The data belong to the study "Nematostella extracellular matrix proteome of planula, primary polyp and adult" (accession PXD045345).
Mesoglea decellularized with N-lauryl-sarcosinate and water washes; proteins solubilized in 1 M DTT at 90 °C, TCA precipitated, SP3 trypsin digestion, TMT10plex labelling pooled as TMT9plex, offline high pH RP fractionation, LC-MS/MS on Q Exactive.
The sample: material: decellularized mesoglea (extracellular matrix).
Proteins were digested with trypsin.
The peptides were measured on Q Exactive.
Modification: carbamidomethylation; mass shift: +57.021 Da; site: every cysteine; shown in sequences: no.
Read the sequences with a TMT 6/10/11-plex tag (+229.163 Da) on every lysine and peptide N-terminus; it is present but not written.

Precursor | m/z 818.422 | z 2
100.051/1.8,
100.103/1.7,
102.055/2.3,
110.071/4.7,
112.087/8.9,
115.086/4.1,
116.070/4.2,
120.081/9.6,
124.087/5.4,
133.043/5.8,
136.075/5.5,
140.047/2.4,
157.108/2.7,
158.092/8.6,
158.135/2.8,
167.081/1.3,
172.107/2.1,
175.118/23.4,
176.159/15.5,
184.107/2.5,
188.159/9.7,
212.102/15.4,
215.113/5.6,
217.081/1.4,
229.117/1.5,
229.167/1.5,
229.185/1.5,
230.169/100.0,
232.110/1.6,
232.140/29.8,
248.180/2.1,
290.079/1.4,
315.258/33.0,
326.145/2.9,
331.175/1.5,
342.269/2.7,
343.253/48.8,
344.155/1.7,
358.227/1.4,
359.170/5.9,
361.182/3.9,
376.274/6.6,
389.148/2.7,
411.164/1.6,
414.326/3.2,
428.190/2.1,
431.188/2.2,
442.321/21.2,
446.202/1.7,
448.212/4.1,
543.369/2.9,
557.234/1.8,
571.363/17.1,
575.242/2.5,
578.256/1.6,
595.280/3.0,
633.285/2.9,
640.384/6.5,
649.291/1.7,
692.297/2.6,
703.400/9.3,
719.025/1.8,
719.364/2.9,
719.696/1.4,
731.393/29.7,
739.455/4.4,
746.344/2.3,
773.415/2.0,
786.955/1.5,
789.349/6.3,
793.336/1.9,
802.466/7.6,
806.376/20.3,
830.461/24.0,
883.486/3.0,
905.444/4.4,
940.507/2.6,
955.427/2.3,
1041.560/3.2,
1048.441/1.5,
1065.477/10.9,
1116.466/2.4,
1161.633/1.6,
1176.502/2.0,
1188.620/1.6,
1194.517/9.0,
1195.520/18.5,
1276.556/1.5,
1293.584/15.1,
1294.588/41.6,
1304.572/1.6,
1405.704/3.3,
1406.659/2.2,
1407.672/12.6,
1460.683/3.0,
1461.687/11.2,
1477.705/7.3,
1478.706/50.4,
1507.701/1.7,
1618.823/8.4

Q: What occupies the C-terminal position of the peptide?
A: Residue: arginine (R).

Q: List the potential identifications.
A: IVECVPNFSEGR
Est. probability: 0.99
Alternative assignments: none

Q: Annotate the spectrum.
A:
102.06	imm(E)
112.09	imm(R-17)
120.08	imm(F)
133.04	imm(C(cam))
157.11	y1-18
158.09	y1-17
175.12	y1
184.11	internal PN-28
212.10	internal PN
215.11	y2-17
217.08	internal SE
229.12	internal VE
230.17	whole tag
232.14	y2
290.08	internal EC
315.26	a1
343.25	b1
344.16	y3-17
359.17	internal PNF
361.18	y3
389.15	internal VEC
414.33	a2
431.19	y4-17
442.32	b2
446.20	internal PNFS
448.21	y4
543.37	a3
571.36	b3
575.24	internal PNFSE
578.26	y5-17
595.28	y5
692.30	y6-17
703.40	a4
731.39	b4
789.35	y7-17
802.47	a5
806.38	y7
830.46	b5
905.44	y8
1041.56	b7
1048.44	y9-17
1065.48	y9
1176.50	y10-18
1188.62	b8
1194.52	y10
1276.56	y11-17
1293.58	y11